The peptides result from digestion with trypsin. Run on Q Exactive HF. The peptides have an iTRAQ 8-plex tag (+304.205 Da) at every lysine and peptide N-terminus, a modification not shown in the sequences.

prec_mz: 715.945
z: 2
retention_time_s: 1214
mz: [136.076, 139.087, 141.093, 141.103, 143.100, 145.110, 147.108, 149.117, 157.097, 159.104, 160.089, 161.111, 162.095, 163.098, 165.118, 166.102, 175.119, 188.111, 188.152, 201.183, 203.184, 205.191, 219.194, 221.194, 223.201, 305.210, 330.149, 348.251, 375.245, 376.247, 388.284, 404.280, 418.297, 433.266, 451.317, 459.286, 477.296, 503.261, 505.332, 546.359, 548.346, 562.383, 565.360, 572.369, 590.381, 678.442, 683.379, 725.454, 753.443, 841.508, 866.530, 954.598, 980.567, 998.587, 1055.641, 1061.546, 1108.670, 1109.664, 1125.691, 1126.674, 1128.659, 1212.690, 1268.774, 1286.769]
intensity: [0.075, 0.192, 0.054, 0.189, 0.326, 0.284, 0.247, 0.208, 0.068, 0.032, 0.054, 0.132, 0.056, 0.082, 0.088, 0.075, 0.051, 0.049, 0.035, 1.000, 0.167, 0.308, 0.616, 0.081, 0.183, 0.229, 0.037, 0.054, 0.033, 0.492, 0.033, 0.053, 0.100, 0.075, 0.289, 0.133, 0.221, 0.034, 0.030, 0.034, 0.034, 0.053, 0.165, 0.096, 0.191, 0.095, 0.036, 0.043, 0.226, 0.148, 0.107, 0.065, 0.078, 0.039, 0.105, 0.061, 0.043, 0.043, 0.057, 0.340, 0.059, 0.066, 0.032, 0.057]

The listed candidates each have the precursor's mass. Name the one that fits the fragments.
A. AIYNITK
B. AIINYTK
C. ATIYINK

(C)

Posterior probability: 0.99
Peaks accounted for: 136.076 = immonium Y, 305.210 = intact tag, 348.251 = a1, 376.247 = b1, 451.317 = y1, 459.286 = b2-H2O, 477.296 = b2, 562.383 = a3, 565.360 = y2, 572.369 = b3-H2O, 590.381 = b3, 678.442 = y3, 753.443 = b4, 841.508 = y4, 866.530 = b5, 954.598 = y5, 980.567 = b6, 1055.641 = y6